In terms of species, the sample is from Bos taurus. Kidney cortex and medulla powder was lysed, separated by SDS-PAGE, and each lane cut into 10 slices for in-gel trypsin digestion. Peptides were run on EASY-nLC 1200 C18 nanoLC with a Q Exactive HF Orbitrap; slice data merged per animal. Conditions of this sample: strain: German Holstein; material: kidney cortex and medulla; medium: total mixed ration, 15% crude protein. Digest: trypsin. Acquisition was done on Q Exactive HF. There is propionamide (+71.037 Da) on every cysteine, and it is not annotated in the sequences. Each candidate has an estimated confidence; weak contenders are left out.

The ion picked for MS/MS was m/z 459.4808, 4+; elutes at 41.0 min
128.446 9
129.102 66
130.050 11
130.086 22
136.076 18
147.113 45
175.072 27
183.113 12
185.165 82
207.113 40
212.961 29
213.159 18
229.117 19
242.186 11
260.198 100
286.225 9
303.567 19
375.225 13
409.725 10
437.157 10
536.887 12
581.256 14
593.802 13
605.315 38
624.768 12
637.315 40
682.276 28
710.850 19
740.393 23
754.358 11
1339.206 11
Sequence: VLDSFSNGM[Oxidation]KHLDDLK (confident, 99%)
Matched intensity: 66%; Bond coverage: 9 of 15; Protein match: Hemoglobin subunit beta (HBB, P02070); Position in protein: 66-81; Taxon: Bos taurus; Neutral mass: 1833.894 Da; Residues the ladder does not order: V1-L2, N7-K10, H11-D13
Peaks accounted for: y1 (147.113); y2 (260.198); y3 (375.225); y6 (740.393); y10^2+ (593.802); y11^2+ (637.315); y12^2+ (710.850); y13^2+ (754.358); b2 (213.159); y1-18 (129.102); y1-17 (130.086); y2-18 (242.186); y11-64^2+ (605.315); a2 (185.165); int LD (229.117)